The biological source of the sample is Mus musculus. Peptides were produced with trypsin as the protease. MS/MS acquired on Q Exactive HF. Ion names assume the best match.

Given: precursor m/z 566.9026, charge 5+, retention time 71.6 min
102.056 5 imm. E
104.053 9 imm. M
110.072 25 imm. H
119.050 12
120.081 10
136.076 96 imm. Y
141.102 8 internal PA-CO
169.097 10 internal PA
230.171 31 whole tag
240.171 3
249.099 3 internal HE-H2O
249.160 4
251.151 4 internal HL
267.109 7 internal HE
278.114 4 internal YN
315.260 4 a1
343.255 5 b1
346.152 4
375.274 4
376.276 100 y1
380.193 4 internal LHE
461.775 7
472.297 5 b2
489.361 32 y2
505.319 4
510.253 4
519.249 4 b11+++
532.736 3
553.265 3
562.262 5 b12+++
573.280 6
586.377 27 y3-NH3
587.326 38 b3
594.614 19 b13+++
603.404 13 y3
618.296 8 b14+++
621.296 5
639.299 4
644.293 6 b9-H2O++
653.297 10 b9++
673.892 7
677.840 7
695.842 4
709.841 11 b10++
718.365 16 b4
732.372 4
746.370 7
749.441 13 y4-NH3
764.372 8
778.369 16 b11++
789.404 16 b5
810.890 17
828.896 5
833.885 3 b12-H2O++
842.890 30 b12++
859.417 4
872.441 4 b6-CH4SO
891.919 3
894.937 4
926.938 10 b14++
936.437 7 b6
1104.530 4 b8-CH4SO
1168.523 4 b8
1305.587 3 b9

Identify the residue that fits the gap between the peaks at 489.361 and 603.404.
With a residue mass of 114.043, asparagine (N) matches the gap of 114.043.

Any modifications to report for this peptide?
Yes. To report: a TMT 6/10/11-plex tag on the N-terminus, oxidation on M6 and a TMT 6/10/11-plex tag on K20.

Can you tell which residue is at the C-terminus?
Lysine (K)

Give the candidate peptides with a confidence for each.
(tmt)-IEDMAM(ox)MTHLHEPAVLYNLK(tmt) (probable, 95%)

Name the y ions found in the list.
y1, y2 and y3.

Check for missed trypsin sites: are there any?
No, none.

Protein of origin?
Myosin-2 (Myh2, G3UW82), residues 88 to 107 (other genes whose proteins hold it: 3).